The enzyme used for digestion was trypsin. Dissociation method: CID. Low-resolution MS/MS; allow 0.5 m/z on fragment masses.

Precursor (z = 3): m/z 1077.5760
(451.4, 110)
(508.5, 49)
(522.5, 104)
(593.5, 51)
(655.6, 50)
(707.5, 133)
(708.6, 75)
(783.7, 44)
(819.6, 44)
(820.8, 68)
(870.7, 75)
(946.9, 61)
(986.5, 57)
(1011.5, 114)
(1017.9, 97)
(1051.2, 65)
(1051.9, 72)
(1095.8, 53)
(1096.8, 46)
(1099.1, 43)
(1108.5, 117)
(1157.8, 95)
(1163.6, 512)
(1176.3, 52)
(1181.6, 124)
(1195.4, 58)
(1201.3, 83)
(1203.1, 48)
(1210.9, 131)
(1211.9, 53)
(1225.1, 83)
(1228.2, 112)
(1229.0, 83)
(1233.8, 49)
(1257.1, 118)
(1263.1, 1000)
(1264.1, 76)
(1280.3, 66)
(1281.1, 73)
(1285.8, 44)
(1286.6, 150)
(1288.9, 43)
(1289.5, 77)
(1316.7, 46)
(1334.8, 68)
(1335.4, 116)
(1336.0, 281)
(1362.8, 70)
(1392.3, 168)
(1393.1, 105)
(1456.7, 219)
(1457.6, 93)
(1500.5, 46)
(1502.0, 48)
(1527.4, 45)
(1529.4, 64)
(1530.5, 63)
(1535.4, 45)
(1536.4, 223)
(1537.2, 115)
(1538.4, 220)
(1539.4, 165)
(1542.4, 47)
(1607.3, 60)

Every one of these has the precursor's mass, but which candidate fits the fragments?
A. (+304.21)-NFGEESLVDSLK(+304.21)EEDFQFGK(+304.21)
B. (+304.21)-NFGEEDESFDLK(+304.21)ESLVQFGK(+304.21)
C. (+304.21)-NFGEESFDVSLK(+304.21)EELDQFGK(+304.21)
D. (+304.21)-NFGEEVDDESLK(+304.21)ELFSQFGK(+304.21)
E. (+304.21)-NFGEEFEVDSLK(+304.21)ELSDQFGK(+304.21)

D, (+304.21)-NFGEEVDDESLK(+304.21)ELFSQFGK(+304.21). The number of matched b and y ions is 6 for A, 7 for B, 8 for C, 16 for D and 9 for E.

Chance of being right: 99%
Fragment matches:
451.4	y1
508.5	y2
655.6	y3
783.7	y4
870.7	y5
946.9	y11²⁺
1011.5	y12²⁺
1017.9	y6
1051.2	b13²⁺
1095.8	b7
1096.8	b7 iso1
1181.6	b15²⁺
1210.9	b8
1211.9	b8 iso1
1225.1	b16²⁺
1288.9	b17²⁺